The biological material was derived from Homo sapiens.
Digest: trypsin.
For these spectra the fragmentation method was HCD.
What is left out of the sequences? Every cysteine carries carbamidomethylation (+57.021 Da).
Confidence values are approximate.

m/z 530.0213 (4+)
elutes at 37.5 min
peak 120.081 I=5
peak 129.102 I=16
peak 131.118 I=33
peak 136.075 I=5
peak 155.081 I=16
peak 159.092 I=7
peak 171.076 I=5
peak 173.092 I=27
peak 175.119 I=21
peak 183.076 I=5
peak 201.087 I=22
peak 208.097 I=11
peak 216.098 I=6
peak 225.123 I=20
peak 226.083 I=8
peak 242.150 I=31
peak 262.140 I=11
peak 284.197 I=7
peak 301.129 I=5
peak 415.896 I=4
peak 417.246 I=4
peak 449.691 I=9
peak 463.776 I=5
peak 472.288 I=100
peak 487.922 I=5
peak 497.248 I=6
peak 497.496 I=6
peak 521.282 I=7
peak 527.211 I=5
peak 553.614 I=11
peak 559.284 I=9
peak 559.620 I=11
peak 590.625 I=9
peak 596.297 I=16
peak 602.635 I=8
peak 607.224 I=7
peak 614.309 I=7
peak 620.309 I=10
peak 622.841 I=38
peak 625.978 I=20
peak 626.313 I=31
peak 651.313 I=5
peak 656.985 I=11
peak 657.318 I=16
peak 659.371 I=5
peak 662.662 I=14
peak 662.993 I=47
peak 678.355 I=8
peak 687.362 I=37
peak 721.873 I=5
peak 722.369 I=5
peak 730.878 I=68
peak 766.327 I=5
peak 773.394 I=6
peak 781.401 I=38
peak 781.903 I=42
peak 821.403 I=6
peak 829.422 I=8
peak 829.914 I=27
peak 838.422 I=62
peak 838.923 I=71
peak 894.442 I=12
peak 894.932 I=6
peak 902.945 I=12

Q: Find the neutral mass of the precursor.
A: 2116.056 Da, found by subtracting 1.00728 from the m/z and multiplying the difference by 4.

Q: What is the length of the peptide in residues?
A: 17 residues in total.

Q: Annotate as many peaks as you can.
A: 175.119 = y1, 417.246 = y3, 659.371 = y5, 472.288 = y7++, 622.841 = y9++, 687.362 = y10++, 730.878 = y11++, 781.401 = y12++, 838.422 = y13++, 559.284 = y13+++, 902.945 = y14++, 625.978 = y15+++, 242.150 = b2, 657.318 = b6, 463.776 = y7-NH3++, 678.355 = y10-H2O++, 721.873 = y11-H2O++, 722.369 = y11-NH3++, 829.422 = y13-H2O++, 829.914 = y13-NH3++, 225.123 = b2-NH3, 173.092 = AE-CO internal, 183.076 = AE-H2O internal, 201.087 = AE internal, 216.098 = NT internal, 159.092 = immonium W, 559.620 = y13+++ M+1, 626.313 = y15+++ M+1, 781.903 = y12++ M+1, 838.923 = y13++ M+1

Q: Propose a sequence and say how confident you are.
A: LQAENTSEWDKREILER (0.99)

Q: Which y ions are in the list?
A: y1, y3, y5, y7, y9, y10, y11, y12, y13, y14 and y15.